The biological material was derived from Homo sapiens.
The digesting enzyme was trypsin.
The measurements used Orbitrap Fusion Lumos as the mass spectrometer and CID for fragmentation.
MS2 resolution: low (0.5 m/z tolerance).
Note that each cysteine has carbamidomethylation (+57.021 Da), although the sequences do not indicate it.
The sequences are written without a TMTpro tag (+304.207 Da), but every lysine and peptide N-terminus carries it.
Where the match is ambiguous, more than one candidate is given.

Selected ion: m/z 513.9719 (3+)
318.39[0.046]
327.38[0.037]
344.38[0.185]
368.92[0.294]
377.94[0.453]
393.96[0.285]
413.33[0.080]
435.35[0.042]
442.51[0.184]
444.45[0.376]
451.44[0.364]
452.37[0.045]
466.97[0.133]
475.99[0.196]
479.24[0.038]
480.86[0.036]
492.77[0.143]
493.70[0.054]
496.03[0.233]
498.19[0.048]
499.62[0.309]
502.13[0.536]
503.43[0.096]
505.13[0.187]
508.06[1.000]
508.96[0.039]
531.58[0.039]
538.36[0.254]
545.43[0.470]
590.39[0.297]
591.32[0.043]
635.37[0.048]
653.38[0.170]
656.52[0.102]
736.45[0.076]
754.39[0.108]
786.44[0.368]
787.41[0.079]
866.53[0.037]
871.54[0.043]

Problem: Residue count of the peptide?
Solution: 8 residues in total.

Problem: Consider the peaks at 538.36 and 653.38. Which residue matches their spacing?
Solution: With a residue mass of 115.03, aspartate (D) matches the gap of 115.02.

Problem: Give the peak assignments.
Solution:
327.38  y3^2
344.38  b3^2
368.92  y4-H2O^2
377.94  y4^2
393.96  b4^2
435.35  b5-H2O^2
444.45  b5^2
451.44  y1
452.37  y1 13C
466.97  y6-H2O^2
475.99  y6^2
492.77  b6-H2O^2
502.13  b6^2
508.06  precursor-H2O^3
538.36  y2
545.43  b7^2
590.39  b2
591.32  b2 13C
635.37  y3-H2O
653.38  y3
736.45  y4-H2O
754.39  y4
786.44  b4
787.41  b4 13C

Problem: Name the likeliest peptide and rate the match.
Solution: WVPVTDSK
Estimated confidence: confident